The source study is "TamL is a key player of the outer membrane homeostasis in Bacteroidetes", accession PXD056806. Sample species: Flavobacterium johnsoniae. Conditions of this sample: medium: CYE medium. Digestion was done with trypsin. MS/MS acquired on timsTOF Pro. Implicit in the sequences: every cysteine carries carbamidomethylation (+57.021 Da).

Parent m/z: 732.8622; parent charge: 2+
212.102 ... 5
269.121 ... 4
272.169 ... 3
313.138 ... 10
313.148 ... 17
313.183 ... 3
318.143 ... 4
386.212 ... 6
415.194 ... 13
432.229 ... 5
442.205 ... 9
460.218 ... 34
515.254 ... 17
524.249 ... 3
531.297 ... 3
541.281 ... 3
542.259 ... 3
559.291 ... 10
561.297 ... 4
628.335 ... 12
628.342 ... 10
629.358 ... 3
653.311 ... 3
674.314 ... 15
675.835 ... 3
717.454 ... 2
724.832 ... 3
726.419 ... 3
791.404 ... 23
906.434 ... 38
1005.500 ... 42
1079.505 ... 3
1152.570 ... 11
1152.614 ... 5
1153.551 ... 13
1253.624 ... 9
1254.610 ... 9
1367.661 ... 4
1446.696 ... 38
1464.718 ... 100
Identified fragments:
y2 +PR: 272.169
y3 +N: 386.212
y4 +E: 515.254
y5 +I: 628.342
y6 +Y: 791.404
y7 +D: 906.434
y8 +V: 1005.500
y9 +F: 1152.570
y10 +T: 1253.624
y11 +N: 1367.661
b2 +PN: 212.102
b3 +T: 313.148
b4 +F: 460.218
b5 +V: 559.291
b6 +D: 674.314
b9 +YIE: 1079.505
b4-H2O: 442.205
b5-H2O: 541.281
b5-NH3: 542.259
prec: 1464.718
Putative IDs:
1. PNTFVDYIENPR 0.99
Elemental formula: C66H97N17O21 | Theoretical neutral mass: 1463.7045 Da | Share of listed intensity explained: 72% | Cleavages seen: 10 of 11 | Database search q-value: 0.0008 | Protein: Type 2A encapsulin shell protein SrpI-like domain-containing protein (SAMN05444388_102184, A0A1M5IPY1) | Protein positions: 75-86 | Cleavage: one end was not made by the enzyme